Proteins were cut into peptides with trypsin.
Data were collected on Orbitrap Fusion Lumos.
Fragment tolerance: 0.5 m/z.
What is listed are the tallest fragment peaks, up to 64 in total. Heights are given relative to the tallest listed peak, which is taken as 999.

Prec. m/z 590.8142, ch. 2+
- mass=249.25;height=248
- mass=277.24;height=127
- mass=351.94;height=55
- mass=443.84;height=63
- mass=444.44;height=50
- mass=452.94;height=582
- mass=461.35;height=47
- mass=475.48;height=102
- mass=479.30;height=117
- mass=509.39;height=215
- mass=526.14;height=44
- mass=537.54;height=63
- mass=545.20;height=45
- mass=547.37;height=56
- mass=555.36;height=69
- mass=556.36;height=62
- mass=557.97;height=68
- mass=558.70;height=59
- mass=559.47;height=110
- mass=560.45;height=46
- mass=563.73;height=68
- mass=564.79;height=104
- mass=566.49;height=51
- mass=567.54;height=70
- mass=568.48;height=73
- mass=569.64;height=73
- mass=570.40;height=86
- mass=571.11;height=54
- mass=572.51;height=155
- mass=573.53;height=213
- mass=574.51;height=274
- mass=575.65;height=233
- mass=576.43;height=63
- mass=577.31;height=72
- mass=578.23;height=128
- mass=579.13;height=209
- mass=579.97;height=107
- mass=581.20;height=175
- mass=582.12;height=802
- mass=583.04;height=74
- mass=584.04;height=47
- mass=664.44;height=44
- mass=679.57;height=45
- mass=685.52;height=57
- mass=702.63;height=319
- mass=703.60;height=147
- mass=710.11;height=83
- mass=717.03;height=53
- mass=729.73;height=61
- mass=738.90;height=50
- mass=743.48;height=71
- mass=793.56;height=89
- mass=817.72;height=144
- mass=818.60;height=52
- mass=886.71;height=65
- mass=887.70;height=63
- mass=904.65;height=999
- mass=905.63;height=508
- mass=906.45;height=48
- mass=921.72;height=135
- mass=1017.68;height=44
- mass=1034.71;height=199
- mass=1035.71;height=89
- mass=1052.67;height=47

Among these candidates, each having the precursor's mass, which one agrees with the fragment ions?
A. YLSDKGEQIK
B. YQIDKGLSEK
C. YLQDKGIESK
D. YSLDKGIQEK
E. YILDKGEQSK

Option: A; peptide: YLSDKGEQIK.

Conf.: 99%
Peak labels:
- 904.65: y8
- 582.12: p-H2O++
- 452.94: y8++
- 905.63: y8 iso1
- 702.63: y6
- 574.51: y5
- 249.25: a2
- 1034.71: b9
- 703.60: y6 iso1
- 817.72: y7
- 921.72: b8
- 277.24: b2
- 479.30: b4
- 793.56: b7
- 1035.71: b9 iso1
- 886.71: y8-H2O
- 685.52: y6-NH3
- 351.94: y6++
- 818.60: y7 iso1
- 461.35: b4-H2O
- 664.44: b6